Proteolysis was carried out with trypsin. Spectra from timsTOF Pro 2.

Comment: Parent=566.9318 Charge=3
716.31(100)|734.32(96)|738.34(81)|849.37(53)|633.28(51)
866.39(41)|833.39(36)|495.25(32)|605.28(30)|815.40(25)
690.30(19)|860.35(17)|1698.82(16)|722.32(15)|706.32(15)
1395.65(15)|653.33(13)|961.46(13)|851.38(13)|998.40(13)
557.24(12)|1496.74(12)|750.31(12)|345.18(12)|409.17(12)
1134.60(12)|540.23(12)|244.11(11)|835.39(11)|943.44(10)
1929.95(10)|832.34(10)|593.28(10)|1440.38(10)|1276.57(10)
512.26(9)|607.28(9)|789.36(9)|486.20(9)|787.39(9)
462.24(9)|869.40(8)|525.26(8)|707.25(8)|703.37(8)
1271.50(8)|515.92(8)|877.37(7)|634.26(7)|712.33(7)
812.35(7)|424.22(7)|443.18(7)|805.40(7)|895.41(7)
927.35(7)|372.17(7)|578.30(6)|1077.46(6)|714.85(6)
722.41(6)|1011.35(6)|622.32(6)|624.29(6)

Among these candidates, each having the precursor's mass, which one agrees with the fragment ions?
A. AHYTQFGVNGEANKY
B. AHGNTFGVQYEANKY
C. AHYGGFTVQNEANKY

Selected: C, AHYGGFTVQNEANKY. Count of matched b and y ions: 4 for A, 3 for B and 11 for C.

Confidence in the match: high
Interpreted peaks: {"b3": 372.17, "y3": 424.22, "b5": 486.20, "y4": 495.25, "a6": 605.28, "y5-NH3": 607.28, "y5": 624.29, "b6": 633.28, "b7-H2O": 716.31, "b7": 734.32, "y6": 738.34, "a8": 805.40, "b8-H2O": 815.40, "b8": 833.39, "y7-NH3": 849.37, "y7": 866.39, "b9-H2O": 943.44, "b9": 961.46}